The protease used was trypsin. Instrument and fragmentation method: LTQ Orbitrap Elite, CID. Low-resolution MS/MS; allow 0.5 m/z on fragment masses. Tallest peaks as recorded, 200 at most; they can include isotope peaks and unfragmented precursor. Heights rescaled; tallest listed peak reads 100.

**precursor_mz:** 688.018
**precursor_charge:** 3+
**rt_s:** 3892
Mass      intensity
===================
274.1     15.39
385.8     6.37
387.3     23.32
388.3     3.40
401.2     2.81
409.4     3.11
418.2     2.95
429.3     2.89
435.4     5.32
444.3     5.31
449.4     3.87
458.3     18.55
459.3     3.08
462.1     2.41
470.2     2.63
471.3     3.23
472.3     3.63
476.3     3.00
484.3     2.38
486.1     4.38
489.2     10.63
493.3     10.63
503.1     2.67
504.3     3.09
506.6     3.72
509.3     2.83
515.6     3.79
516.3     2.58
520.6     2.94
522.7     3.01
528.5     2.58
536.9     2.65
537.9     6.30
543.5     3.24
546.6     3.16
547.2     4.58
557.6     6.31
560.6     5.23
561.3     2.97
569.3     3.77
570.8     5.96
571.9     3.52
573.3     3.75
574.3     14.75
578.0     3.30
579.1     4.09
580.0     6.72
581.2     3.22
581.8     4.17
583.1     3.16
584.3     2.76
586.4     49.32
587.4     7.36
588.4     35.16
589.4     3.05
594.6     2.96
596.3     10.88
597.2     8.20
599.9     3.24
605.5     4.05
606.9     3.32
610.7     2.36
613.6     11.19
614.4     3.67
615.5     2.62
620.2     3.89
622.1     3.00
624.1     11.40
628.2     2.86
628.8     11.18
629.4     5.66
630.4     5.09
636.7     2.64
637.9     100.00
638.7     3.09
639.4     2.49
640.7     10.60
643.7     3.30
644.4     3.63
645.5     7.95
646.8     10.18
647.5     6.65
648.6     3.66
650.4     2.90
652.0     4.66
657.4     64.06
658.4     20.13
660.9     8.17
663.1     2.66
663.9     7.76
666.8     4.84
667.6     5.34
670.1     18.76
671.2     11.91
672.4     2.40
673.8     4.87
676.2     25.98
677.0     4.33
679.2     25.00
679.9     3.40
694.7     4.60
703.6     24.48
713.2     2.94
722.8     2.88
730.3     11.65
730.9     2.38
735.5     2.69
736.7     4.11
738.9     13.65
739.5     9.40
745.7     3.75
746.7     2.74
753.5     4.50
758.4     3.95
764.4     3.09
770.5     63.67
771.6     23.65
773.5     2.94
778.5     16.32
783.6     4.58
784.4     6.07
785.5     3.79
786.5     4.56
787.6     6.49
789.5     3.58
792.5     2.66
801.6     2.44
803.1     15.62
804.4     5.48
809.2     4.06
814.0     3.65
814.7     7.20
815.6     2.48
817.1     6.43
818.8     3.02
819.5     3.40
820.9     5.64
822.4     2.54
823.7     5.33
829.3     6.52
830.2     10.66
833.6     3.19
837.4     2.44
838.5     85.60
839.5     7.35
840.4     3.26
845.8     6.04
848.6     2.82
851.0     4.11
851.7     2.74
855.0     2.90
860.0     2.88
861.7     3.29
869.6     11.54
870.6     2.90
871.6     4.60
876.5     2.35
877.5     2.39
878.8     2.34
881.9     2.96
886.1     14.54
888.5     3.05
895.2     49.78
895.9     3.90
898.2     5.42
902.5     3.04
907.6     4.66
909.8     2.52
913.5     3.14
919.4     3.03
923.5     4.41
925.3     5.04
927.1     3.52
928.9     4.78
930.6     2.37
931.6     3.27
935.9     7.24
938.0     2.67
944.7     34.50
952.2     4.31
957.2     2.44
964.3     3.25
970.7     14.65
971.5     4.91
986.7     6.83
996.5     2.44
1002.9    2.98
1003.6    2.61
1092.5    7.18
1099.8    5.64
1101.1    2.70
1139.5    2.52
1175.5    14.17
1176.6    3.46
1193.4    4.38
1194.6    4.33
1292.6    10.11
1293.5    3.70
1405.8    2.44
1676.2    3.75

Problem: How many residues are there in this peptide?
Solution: It has 21 residues.

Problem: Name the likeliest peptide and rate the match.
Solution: TSDNAGDGTTTATVLAQAIVR
P(correct): 99%
Competing matches: none

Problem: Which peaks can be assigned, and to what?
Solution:
274.1,y2
387.3,y3
388.3,y3 iso1
418.2,b4
458.3,y4
459.3,y4 iso1
489.2,b5
586.4,y5
587.4,y5 iso1
588.4,b13-H2O++
637.9,b14-H2O++
646.8,b14++
657.4,y6
658.4,y6 iso1
703.6,b15++
738.9,b16++
770.5,y7
771.6,y7 iso1
778.5,y16-H2O++
803.1,b17++
838.5,b18++
869.6,y8
870.6,y8 iso1
886.1,b19-H2O++
895.2,b19++
944.7,b20++
970.7,y9
971.5,y9 iso1
1092.5,b12
1175.5,b13-H2O
1176.6,b13-H2O iso1
1193.4,b13
1292.6,b14
1293.5,b14 iso1

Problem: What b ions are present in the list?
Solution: b4, b5, b12, b13, b14, b15, b16, b17, b18, b19 and b20.